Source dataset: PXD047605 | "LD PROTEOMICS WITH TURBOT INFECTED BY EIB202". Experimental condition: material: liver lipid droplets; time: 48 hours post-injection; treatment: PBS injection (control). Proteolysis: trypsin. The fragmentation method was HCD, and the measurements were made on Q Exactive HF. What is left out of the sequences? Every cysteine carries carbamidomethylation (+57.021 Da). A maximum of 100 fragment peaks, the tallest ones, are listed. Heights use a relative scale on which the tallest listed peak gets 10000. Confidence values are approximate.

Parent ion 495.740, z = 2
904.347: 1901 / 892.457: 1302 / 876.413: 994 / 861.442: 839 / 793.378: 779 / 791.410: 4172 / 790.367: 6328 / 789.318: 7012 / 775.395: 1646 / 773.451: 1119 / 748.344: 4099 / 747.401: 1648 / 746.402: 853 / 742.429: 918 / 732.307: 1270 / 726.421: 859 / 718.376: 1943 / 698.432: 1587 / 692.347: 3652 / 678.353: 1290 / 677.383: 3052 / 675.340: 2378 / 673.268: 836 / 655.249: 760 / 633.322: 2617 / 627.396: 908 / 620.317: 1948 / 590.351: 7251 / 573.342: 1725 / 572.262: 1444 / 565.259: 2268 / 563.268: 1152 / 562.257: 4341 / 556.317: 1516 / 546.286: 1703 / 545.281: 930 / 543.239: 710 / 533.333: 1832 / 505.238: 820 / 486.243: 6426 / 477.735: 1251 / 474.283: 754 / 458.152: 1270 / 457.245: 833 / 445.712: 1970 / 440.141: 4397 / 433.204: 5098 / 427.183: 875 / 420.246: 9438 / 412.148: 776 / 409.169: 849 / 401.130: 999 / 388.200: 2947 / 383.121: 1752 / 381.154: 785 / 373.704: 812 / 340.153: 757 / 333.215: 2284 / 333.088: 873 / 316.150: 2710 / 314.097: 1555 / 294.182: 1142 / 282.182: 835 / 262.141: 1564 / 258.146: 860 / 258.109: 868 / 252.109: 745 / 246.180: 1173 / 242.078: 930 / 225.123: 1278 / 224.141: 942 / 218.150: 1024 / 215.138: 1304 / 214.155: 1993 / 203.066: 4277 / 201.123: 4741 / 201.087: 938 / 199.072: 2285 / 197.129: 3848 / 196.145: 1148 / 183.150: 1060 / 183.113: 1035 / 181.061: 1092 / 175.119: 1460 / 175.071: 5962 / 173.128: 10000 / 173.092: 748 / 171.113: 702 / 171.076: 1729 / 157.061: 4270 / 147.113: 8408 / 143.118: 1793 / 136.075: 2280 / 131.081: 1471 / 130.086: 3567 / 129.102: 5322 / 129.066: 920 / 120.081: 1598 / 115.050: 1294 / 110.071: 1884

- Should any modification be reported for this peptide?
  Yes. Present: cyclisation to pyroglutamate on the N-terminus.

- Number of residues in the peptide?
  10 amino acid residues.

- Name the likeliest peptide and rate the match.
    [Gln->pyro-Glu]-QSDSGISSVK (99%)

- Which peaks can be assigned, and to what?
  129.102: y(1)-H2O+
130.086: y(1)-NH3+
147.113: y(1)+
171.076: a(2)+
181.061: b(2)-H2O+
199.072: b(2)+
246.180: y(2)+
258.146: int(SGI)
314.097: b(3)+
333.215: y(3)+
383.121: b(4)-H2O+
401.130: b(4)+
420.246: y(4)+
440.141: b(5)-H2O+
458.152: b(5)+
533.333: y(5)+
590.351: y(6)+
677.383: y(7)+
Likely interfering peptide: SIDLGGGESR, 2+, precursor 495.75. Ions: y(1)+ 175.119, b(2)+ 201.123, b(3)+ 316.150, y(5)+ 505.238, y(6)+ 562.257, y(7)+ 675.340, y(8)+ 790.367